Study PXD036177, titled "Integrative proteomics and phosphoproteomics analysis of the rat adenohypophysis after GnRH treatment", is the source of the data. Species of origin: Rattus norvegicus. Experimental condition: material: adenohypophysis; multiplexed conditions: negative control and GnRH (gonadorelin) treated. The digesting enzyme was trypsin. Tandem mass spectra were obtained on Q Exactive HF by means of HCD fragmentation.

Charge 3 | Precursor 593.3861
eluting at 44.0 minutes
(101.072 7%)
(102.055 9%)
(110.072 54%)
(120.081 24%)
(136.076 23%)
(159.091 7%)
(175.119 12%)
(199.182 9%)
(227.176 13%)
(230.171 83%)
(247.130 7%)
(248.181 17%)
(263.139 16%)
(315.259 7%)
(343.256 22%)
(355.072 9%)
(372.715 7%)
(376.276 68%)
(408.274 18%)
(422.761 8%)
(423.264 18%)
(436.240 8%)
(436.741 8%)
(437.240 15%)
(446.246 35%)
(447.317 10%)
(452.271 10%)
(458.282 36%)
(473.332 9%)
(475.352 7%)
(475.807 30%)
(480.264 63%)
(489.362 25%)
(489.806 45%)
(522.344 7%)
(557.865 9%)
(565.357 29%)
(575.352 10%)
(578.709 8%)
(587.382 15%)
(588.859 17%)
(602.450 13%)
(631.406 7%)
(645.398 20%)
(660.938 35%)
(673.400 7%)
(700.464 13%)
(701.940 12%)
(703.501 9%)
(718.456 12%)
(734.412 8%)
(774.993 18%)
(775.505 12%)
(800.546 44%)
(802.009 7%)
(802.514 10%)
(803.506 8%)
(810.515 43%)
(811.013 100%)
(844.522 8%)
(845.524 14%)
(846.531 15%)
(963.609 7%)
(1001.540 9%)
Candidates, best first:
  [TMT6plex]-LDK[TMT6plex]YPTLLK[TMT6plex] [0.99]
Calculated mass: 1777.1322 Da; Matched intensity: 40%; Bond coverage: 7 of 8; Source protein: Rho guanine nucleotide exchange factor 7 (Arhgef7, O55043); Residues: 232-240
Matched peaks:
| m/z | ion |
|---|---|
| 136.076 | imm Y |
| 230.171 | cleaved tag |
| 315.259 | a1 |
| 343.256 | b1 |
| 376.276 | y1 |
| 408.274 | b3^2+ |
| 458.282 | b2 |
| 489.362 | y2 |
| 489.806 | b4^2+ |
| 587.382 | parent-H2O^3+ |
| 588.859 | b6^2+ |
| 602.450 | y3 |
| 645.398 | b7^2+ |
| 660.938 | y7^2+ |
| 701.940 | b8^2+ |
| 718.456 | y8^2+ |
| 800.546 | y5 |
| 963.609 | y6 |